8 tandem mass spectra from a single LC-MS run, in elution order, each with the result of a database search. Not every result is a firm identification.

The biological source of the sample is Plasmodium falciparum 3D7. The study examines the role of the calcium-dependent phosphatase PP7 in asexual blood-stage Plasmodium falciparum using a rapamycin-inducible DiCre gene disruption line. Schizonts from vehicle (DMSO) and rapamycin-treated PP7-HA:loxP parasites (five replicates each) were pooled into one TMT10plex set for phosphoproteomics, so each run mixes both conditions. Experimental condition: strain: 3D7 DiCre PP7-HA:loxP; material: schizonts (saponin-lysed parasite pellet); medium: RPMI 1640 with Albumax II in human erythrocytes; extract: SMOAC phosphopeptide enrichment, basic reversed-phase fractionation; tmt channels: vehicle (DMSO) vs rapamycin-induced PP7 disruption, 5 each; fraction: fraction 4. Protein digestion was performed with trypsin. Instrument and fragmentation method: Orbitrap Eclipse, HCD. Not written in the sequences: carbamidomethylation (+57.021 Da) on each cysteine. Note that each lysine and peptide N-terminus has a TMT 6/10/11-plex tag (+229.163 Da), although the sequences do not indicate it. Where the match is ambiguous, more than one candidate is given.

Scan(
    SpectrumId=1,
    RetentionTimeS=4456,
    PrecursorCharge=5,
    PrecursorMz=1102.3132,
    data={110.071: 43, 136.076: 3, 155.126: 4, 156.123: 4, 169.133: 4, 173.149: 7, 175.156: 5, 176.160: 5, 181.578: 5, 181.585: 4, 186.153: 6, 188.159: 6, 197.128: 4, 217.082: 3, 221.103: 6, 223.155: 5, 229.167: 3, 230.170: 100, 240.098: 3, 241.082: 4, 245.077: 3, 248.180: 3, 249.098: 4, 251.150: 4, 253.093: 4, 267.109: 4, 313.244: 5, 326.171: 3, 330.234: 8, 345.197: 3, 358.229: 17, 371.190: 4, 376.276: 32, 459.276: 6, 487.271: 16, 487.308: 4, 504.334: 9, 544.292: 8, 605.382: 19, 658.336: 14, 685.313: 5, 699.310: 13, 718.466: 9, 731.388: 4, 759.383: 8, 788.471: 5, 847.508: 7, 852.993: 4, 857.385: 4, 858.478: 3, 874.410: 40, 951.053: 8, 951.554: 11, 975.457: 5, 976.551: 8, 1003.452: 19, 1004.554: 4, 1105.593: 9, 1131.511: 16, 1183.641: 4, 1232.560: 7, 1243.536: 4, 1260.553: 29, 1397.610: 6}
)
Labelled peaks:
376.276  y1 +K
504.334  y2 +Q
605.382  y3 +T
718.466  y4 +I
847.508  y5 +E
976.551  y6 +E
1105.593  y7 +E
788.471  y9 2+ +LK
852.993  y10 2+ +E
951.053  y12 2+ +PV
358.229  b1 +Q
487.271  b2 +E
544.292  b3 +G
658.336  b4 +N
759.383  b5 +T
874.410  b6 +D
1003.452  b7 +E
1131.511  b8 +Q
1260.553  b9 +E
1397.610  b10 +H
699.310  b10 2+
487.308  y2-NH3
857.385  b6-NH3
1243.536  b9-NH3
330.234  a1
459.276  a2
731.388  a5
975.457  a7
1232.560  a9
169.133  int(PV-CO)
197.128  int(PV)
217.082  int(TD)
223.155  int(HI-CO)
245.077  int(DE)
249.098  int(EH-H2O)
251.150  int(HI)
253.093  int(DH)
267.109  int(EH)
326.171  int(EPV)
110.071  Imm-H
230.170  intact tag
951.554  y12 2+ iso1
Hits:
1) QEGNTDEQEHIQS[+79.9663]DHHDDKS[+79.9663]NGNNEEPVELKEEEITQK as its M+1 isotope [moderate]
2) QEGNTDEQEHIQS[+79.9663]DHHDDKS[+79.9663]N[+0.9840]GNNEEPVELKEEEITQK [very low]
Protein's organism: Plasmodium falciparum

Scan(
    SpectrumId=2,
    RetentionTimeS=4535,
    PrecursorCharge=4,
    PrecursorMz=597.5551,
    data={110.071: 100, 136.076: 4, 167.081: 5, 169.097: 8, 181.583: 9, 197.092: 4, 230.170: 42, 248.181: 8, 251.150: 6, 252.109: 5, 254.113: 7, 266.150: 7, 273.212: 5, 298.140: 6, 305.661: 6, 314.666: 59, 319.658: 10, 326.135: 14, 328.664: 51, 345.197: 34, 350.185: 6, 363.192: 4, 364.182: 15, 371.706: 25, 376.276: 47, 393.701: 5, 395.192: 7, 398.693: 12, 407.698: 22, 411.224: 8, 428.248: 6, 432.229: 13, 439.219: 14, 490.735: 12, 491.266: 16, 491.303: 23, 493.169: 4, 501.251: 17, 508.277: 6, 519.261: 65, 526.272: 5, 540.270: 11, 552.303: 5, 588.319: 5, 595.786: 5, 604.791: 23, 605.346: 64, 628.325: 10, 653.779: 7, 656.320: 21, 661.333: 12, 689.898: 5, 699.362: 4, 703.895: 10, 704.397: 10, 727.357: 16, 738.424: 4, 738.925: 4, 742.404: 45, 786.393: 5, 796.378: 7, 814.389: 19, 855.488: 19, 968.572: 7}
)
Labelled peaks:
376.276  y1 +K
491.303  y2 +D
605.346  y3 +N
742.404  y4 +H
371.706  y4 2+
855.488  y5 +L
428.248  y5 2+
968.572  y6 +L
345.197  b1 +N[+0.9840]
432.229  b2 +S
519.261  b3 +S
656.320  b4 +H
328.664  b4 2+
727.357  b5 +A
364.182  b5 2+
653.779  b10 2+
588.319  y3-NH3
363.192  y4-NH3 2+
689.898  y10-H2O 2+
738.424  y11-H2O 2+
501.251  b3-H2O
319.658  b4-H2O 2+
796.378  b6-H3PO4
398.693  b6-H3PO4 2+
490.735  b8-H3PO4 2+
540.270  b9-H3PO4 2+
604.791  b10-H3PO4 2+
661.333  b11-H3PO4 2+
491.266  a3
628.325  a4
699.362  a5
251.150  int(LH)
252.109  int(HN)
110.071  Imm-H
230.170  intact tag
738.925  y11-H2O 2+ iso1
Hits:
1) N[+0.9840]SSHAS[+79.9663]PSVELLLHNDK [moderate]

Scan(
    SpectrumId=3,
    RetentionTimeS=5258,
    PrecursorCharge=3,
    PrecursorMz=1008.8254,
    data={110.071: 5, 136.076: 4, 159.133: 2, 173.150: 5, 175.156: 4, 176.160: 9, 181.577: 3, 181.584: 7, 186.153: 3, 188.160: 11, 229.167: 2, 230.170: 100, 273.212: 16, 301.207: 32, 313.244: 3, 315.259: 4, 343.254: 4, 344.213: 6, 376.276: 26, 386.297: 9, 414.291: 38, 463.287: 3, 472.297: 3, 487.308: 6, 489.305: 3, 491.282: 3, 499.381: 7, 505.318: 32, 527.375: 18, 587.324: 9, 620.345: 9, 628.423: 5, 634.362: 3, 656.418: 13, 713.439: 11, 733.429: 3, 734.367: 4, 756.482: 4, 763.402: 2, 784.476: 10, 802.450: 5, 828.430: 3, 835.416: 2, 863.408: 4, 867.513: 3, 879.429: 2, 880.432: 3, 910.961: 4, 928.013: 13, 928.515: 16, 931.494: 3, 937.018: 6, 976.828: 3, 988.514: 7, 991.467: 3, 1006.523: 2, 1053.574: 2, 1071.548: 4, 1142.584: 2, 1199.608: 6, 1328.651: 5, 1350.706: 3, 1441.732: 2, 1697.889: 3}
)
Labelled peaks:
376.276  y1 +K
505.318  y2 +E
634.362  y3 +E
763.402  y4 +E
343.254  b1 +L
472.297  b2 +E
587.324  b3 +D
879.429  b5 +YE
487.308  y2-H2O
315.259  a1
136.076  Imm-Y
230.170  intact tag
880.432  b5 iso1
Hits:
1) LEDYEKEGSNVDIT[+79.9663]EEEEK as its M+1 isotope [low]
2) LEDYEKEGS[+79.9663]NVDITEEEEK as its M+1 isotope [very low]
Protein's organism: Plasmodium falciparum

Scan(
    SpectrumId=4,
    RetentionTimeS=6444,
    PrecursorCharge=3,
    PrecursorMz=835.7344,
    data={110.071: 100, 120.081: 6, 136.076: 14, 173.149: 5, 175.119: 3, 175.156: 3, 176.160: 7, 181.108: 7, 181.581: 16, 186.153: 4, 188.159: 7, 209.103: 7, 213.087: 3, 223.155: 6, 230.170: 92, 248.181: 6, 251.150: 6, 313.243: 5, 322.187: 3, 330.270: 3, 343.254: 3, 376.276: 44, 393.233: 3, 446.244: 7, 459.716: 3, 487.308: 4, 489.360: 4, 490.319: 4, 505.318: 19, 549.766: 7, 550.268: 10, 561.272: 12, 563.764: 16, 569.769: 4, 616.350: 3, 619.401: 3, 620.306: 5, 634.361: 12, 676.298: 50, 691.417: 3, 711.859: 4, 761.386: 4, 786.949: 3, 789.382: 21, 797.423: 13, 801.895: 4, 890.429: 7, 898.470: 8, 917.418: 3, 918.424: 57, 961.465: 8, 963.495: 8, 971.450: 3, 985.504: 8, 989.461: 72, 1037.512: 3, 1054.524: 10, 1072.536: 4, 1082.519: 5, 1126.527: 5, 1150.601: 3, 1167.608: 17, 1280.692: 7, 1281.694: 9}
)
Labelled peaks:
376.276  y1 +K
505.318  y2 +E
634.361  y3 +E
797.423  y4 +Y
898.470  y5 +T
985.504  y6 +S
446.244  b2 +TD
561.272  b3 +D
676.298  b4 +D
789.382  b5 +I
918.424  b6 +E
989.461  b7 +A
1126.527  b8 +H
563.764  b8 2+
620.306  b9 2+ +L
487.308  y2-H2O
616.350  y3-H2O
1054.524  y7-H3PO4
1167.608  y8-H3PO4
1280.692  y9-H3PO4
971.450  b7-H2O
761.386  a5
890.429  a6
961.465  a7
181.108  int(AH-CO)
209.103  int(AH)
223.155  int(HL-CO)
251.150  int(HL)
322.187  int(AHL)
110.071  Imm-H
136.076  Imm-Y
230.170  intact tag
1281.694  y9-H3PO4 iso1
Hits:
1) TDDDIEAHLLS[+79.9663]STYEEK as its M+1 isotope [high]
PTMs: phosphorylation on S11 | Theoretical neutral mass: 2503.1773 Da | Backbone bonds with an ion: 14 of 16 | Protein's organism: Plasmodium falciparum

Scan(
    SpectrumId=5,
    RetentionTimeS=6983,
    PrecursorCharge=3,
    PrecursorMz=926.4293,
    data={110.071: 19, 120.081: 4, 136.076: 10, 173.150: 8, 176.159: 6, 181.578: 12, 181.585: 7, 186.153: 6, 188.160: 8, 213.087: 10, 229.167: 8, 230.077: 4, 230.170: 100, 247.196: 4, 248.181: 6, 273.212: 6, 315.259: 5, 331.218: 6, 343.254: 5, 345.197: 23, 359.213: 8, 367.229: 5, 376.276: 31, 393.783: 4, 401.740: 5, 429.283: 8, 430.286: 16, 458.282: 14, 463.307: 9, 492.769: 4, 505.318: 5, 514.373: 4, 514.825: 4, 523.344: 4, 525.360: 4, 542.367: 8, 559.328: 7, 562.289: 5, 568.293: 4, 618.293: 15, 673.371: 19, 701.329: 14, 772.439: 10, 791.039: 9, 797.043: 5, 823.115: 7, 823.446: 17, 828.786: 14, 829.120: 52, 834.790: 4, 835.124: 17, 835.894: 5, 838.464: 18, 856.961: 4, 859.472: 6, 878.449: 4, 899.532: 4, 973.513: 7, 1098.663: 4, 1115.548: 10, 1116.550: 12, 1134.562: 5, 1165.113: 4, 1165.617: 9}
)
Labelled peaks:
376.276  y1 +K
463.307  y2 +S
367.229  y4 2+ +NR
345.197  b1 +D
458.282  b2 +I
559.328  b3 +T
673.371  b4 +N
772.439  b5 +V
859.472  b6 +S
973.513  b7 +N
401.740  y5-H3PO4 2+
514.825  y7-H3PO4 2+
430.286  a2
230.170  intact tag
Hits:
1) DITNVSNVS[+79.9663]NMS[+79.9663]ILS[+79.9663]NRSK [high]
PTMs: phosphorylation on S9, phosphorylation on S12 and phosphorylation on S15 | Theoretical neutral mass: 2776.2675 Da | Mass error: -0.5 ppm | Backbone bonds with an ion: 10 of 18 | Protein's organism: Plasmodium falciparum

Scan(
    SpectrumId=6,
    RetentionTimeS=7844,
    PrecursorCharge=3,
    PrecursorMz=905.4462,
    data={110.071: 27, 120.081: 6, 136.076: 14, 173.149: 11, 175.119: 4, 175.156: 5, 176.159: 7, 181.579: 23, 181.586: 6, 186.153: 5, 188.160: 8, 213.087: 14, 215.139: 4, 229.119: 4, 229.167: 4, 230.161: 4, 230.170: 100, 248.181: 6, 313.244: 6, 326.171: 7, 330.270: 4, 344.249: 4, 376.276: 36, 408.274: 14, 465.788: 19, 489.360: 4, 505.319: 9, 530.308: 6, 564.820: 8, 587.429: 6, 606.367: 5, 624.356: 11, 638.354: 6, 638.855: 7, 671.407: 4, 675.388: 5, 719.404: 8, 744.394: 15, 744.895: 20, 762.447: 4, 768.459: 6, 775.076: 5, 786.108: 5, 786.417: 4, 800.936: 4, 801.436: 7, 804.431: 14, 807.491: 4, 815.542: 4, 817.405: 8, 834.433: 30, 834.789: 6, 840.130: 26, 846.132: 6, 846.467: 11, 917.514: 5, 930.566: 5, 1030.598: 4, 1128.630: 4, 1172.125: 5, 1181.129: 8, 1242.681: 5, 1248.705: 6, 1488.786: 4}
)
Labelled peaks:
376.276  y1 +K
505.319  y2 +E
606.367  y3 +T
587.429  b1 +K
815.542  b3 +ID
408.274  b3 2+
930.566  b4 +D
465.788  b4 2+
530.308  b5 2+ +E
675.388  y4-H3PO4
804.431  y5-H3PO4
917.514  y6-H3PO4
1030.598  y7-H3PO4
1242.681  y9-H3PO4
1128.630  b6-H3PO4
564.820  b6-H3PO4 2+
638.354  b7-H3PO4 2+
744.394  b9-H3PO4 2+
800.936  b10-H3PO4 2+
326.171  int(PDL)
120.081  Imm-F
230.170  intact tag
638.855  b7-H3PO4 2+ iso1
744.895  b9-H3PO4 2+ iso1
801.436  b10-H3PO4 2+ iso1
Hits:
1) KIDDES[+79.9663]FPDLLES[+79.9663]TEK as its M+1 isotope [low]

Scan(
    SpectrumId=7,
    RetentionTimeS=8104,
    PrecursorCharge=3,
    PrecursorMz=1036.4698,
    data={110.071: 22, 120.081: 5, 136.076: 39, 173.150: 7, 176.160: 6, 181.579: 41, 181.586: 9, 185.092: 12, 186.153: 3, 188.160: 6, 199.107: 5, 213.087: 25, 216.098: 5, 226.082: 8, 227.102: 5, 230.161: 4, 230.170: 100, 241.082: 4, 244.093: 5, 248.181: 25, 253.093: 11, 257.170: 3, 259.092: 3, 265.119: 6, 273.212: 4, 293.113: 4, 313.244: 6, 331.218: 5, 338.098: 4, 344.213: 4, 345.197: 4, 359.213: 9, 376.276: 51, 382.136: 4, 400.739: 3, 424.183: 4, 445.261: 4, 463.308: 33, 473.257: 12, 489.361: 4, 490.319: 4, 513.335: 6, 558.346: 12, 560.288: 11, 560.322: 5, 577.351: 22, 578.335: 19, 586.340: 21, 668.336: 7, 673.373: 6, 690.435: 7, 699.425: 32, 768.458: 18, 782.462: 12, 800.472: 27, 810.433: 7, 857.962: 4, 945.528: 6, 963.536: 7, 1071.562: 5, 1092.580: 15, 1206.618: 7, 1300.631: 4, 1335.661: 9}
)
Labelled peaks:
376.276  y1 +K
463.308  y2 +S
577.351  y3 +N
690.435  y4 +I
359.213  b1 +E
473.257  b2 +N
586.340  b3 +L
699.425  b4 +L
800.472  b5 +T
963.536  b6 +Y
1092.580  b7 +E
1206.618  b8 +N
1335.661  b9 +E
560.322  y3-NH3
782.462  b5-H2O
945.528  b6-H2O
331.218  a1
445.261  a2
558.346  a3
216.098  int(EN-CO)
226.082  int(EN-H2O)
244.093  int(EN)
265.119  int(TY)
293.113  int(YE)
136.076  Imm-Y
230.170  intact tag
Hits:
1) ENLLTYENEYINNS[+79.9663]S[+79.9663]NEINSK as its M+1 isotope [very low]
2) ENLLTYENEY[+79.9663]INN[+0.9840]S[+79.9663]SNEINSK [very low]
3) ENLLTYENEY[+79.9663]IN[+0.9840]NS[+79.9663]SNEINSK [very low]
4) ENLLTYENEY[+79.9663]INNSS[+79.9663]NEINSK as its M+1 isotope [very low]

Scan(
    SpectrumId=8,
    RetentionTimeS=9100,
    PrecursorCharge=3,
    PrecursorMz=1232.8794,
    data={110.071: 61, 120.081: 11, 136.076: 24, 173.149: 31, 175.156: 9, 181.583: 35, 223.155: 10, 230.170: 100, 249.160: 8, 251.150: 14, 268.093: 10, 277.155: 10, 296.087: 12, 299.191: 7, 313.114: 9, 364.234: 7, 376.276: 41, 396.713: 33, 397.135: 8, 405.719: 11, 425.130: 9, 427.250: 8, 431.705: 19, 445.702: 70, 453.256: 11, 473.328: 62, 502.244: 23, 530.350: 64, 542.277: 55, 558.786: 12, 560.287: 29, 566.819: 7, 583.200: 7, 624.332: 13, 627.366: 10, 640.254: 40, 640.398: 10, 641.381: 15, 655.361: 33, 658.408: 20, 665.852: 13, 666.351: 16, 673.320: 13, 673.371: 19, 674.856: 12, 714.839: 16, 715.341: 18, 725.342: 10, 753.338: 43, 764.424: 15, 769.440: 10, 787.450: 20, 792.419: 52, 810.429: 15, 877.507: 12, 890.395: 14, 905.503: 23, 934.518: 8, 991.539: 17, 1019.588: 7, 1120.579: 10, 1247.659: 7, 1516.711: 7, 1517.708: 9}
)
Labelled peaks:
376.276  y1 +K
473.328  y2 +P
530.350  y3 +G
658.408  y4 +Q
787.450  y5 +E
934.518  y6 +F
991.539  y7 +G
1120.579  y8 +E
640.254  b3 +S[+79.9663]QD
753.338  b4 +I
890.395  b5 +H
445.702  b5 2+
502.244  b6 2+ +I
558.786  b7 2+ +L
673.320  b9 2+ +ND
640.398  y4-H2O
641.381  y4-NH3
769.440  y5-H2O
427.250  b2-H3PO4
542.277  b3-H3PO4
655.361  b4-H3PO4
792.419  b5-H3PO4
396.713  b5-H3PO4 2+
905.503  b6-H3PO4
453.256  b6-H3PO4 2+
566.819  b8-H3PO4 2+
1247.659  b9-H3PO4
624.332  b9-H3PO4 2+
674.856  b10-H3PO4 2+
714.839  b10-H2O 2+
725.342  a4
223.155  int(IH-CO)
249.160  int(YL-CO)
251.150  int(IH)
277.155  int(YL)
364.234  int(IHI)
110.071  Imm-H
120.081  Imm-F
136.076  Imm-Y
230.170  intact tag
715.341  b10-H2O 2+ iso1
Hits:
1) S[+79.9663]QDIHILNDTYLY[+79.9663]VTS[+79.9663]DEEGFEQGPK [very low]
2) S[+79.9663]QDIHILNDT[+79.9663]YLYVTS[+79.9663]DEEGFEQGPK [very low]
3) S[+79.9663]QDIHILNDTYLYVT[+79.9663]S[+79.9663]DEEGFEQGPK [very low]
4) S[+79.9663]QDIHILNDT[+79.9663]YLYVT[+79.9663]SDEEGFEQGPK [very low]